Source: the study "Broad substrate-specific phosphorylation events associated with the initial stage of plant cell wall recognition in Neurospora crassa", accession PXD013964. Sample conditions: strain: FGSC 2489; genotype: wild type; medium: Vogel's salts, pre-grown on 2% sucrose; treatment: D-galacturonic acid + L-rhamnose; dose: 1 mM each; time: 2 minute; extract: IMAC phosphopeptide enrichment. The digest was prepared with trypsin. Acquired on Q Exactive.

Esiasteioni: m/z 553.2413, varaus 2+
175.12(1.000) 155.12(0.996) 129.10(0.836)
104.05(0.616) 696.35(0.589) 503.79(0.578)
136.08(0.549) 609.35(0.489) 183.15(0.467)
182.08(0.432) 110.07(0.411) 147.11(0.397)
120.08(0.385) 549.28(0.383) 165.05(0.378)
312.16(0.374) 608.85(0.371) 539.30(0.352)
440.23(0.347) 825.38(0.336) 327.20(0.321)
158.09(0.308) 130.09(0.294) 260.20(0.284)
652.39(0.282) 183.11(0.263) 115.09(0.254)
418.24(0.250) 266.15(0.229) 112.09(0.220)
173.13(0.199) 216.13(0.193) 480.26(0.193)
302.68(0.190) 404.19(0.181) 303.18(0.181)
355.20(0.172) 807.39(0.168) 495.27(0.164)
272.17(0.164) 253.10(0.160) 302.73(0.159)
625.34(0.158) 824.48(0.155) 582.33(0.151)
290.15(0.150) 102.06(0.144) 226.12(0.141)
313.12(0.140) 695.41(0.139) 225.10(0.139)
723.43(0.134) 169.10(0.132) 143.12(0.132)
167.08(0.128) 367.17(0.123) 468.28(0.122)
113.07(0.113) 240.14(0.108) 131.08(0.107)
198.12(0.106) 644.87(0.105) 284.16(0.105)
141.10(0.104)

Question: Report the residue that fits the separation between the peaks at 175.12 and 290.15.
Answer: The gap equals 115.03 and corresponds to aspartate (D), which has a residue mass of 115.03.

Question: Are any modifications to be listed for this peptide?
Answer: Yes. Modification list: phosphorylation on S1.

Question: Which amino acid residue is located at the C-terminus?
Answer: Residue: arginine (R).

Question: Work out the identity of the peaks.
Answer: y1 175.12; y2 290.15; y3 418.24; y4 549.28; y5 696.35; y1-NH3 158.09; y6-H2O 807.39; y6-H2O^2+ 404.19; b2-H3PO4 183.11; b3-H3PO4 312.16; a2 253.10; E immonium 102.06; M immonium 104.05; R-NH3 immonium 112.09; F immonium 120.08

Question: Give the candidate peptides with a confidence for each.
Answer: S[Phospho]IEFMKDR
Confidence: 99%
Also possible: n/a